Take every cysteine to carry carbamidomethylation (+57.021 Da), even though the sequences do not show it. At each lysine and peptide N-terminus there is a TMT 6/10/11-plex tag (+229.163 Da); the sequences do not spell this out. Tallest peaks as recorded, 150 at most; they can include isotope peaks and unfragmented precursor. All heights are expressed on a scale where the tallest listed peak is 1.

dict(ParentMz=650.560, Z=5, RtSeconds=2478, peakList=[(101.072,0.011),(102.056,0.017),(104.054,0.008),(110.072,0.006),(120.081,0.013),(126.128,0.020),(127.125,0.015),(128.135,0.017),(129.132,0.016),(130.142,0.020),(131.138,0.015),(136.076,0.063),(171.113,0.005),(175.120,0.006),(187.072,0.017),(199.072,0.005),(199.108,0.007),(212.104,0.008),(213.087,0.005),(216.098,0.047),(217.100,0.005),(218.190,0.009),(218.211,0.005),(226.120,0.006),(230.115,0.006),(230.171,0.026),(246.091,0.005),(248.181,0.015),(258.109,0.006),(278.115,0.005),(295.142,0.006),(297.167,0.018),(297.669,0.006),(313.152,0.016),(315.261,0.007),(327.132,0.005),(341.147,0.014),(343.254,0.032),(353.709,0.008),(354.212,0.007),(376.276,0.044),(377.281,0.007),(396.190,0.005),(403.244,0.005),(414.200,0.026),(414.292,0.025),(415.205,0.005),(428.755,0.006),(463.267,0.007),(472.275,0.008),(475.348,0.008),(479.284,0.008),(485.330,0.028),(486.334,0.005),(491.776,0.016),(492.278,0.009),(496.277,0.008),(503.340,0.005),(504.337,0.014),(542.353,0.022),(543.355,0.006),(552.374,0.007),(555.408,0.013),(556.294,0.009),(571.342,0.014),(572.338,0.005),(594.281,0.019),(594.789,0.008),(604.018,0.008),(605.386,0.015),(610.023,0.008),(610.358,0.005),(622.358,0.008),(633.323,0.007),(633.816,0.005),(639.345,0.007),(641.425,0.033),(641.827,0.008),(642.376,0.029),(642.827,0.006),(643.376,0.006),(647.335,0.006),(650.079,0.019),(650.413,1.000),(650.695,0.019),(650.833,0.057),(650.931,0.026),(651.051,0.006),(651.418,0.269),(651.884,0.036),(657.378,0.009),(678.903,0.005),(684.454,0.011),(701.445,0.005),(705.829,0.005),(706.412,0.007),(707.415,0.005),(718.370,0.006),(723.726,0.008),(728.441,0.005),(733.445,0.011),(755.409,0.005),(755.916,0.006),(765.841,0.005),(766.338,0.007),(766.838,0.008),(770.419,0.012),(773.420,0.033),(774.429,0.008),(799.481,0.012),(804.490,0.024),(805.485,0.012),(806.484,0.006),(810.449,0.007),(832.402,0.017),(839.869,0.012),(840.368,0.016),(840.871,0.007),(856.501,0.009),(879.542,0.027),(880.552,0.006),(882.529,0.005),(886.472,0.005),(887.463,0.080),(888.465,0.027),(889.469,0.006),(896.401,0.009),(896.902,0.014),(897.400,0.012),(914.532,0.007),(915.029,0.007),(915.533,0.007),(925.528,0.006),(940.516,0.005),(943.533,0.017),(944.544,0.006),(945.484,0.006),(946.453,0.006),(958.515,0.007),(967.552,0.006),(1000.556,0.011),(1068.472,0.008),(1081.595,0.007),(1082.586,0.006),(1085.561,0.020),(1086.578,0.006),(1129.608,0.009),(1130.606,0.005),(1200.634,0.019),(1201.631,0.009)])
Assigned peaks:
y1 +K 376.28
y2 +Q 504.34
y3 +T 605.39
y5 +GA 733.45
y13²⁺ 914.53
y13³⁺ 610.02
b2 +AI 414.29
b3 +Q 542.35
b4 +V 641.43
b5 +Y 804.49
b6 +Y 967.55
b7 +N 1081.60
y7-H2O²⁺ 479.28
y13-CH4SO²⁺ 882.53
internal GAT-H2O 212.10
internal GAT 230.12
internal EGA 258.11
internal NPD 327.13
internal PDQ 341.15
internal PGM[+15.9949]I 415.21
internal PPK 552.37
Q immonium 101.07
E immonium 102.06
M immonium 104.05
Y immonium 136.08
intact tag 230.17
reporter ion 126.13
reporter ion 127.13
reporter ion 128.14
reporter ion 129.13
reporter ion 130.14
reporter ion 131.14
y1 iso1 377.28
b3 iso1 543.36
y13³⁺ iso1 610.36
y13²⁺ iso1 915.03
y13²⁺ iso2 915.53
Peptide candidates:
#1 AIQVYYNPDQPPKPGM[+15.9949]IEGATQK (98%)
Formula: C138[13C]12H237N32[15N]3O42S; Share of listed intensity explained: 17%; Bonds covered: 11 of 22; Source protein: Fibrinogen gamma chain (Fgg, P02680); Residues: 89-111; Observed mass: 3247.764 Da; Stretches of unproven order: A1-I2, P8-Q10, P11-E18, G19-A20

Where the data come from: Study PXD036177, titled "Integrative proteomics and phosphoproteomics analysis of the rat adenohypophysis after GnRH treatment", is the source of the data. Species of origin: Rattus norvegicus. Experimental condition: material: adenohypophysis; multiplexed conditions: negative control and GnRH (gonadorelin) treated. Cleaved with trypsin. Which instrument and fragmentation? Q Exactive HF and HCD.